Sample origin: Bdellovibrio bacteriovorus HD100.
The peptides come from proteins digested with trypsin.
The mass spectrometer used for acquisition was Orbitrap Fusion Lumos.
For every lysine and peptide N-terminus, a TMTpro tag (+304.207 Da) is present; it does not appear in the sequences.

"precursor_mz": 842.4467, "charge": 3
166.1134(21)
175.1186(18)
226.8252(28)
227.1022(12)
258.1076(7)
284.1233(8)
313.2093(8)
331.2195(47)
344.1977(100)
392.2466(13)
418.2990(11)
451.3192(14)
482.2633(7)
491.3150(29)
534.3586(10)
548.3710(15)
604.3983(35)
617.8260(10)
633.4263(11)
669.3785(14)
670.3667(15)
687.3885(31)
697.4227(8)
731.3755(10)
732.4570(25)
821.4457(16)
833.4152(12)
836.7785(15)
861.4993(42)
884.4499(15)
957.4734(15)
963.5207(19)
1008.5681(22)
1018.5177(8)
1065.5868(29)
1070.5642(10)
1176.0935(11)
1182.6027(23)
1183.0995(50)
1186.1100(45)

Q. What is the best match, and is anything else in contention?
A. SVIQEFGPEFLTADGALDRR (prob. 0.99)

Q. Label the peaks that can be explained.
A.
175.1186	y1
331.2195	y2
166.1134	y2^2
687.3885	y6
344.1977	y6^2
617.8260	y11^2
392.2466	b1
491.3150	b2
604.3983	b3
732.4570	b4
861.4993	b5
1008.5681	b6
1065.5868	b7
313.2093	y2-H2O
669.3785	y6-H2O
670.3667	y6-NH3
957.4734	y9-NH3
1070.5642	y10-NH3
836.7785	precursor-NH3^3
227.1022	internal PE
258.1076	internal QE
284.1233	internal GPE

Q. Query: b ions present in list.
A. b1, b2, b3, b4, b5, b6 and b7.